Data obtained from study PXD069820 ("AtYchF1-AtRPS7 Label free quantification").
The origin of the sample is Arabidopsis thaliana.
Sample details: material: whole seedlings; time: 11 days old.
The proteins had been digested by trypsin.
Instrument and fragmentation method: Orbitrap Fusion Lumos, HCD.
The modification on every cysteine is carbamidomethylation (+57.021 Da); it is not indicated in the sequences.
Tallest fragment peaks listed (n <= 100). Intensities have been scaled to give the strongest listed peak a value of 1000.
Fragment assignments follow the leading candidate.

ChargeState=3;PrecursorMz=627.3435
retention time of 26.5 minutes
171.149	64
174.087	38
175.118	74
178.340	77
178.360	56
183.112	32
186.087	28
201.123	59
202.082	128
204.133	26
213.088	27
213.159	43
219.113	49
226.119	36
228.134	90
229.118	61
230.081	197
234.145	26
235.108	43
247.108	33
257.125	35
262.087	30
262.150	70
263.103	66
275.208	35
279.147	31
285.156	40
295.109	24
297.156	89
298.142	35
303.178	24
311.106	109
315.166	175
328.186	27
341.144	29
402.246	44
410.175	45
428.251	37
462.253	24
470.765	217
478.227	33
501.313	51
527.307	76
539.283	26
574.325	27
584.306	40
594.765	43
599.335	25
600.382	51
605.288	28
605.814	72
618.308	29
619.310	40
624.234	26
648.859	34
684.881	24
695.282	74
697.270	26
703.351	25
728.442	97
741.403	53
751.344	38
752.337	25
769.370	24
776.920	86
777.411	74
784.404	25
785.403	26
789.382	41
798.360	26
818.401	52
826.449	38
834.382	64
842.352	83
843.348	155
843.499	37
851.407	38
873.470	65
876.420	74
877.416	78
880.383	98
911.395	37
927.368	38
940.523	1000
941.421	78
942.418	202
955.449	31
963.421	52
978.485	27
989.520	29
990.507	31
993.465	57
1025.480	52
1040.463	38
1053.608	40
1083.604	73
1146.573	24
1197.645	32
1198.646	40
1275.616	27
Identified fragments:
201.12,a2
229.12,b2
275.21,y2
328.19,b3
584.31,b6
599.34,y10 2+
648.86,y11 2+
741.40,y13 2+
776.92,y14 2+
826.45,y15 2+
873.47,y7
1083.60,y9
1197.65,y10
1198.65,y10 iso1
Proposed peptides:
* LDVANAVNPLPKEEDKK (probable, 90%)
Mods: none
Chemical formula: C82H138N22O28
Calculated mass: 1879.0051 Da
Bonds covered: 8 of 16
Residues the ladder does not order: L1-D2, N5-A6, P9-L10, P11-D15
Looks chimeric with: NSLPDQVVVQR, charge 2, m/z 627.84; its peaks: y1 175.12, b2 202.08, y2 303.18, b3 315.17, y3 402.25, y4 501.31, y5 600.38, y6 728.44, y8 940.52, y9 1053.61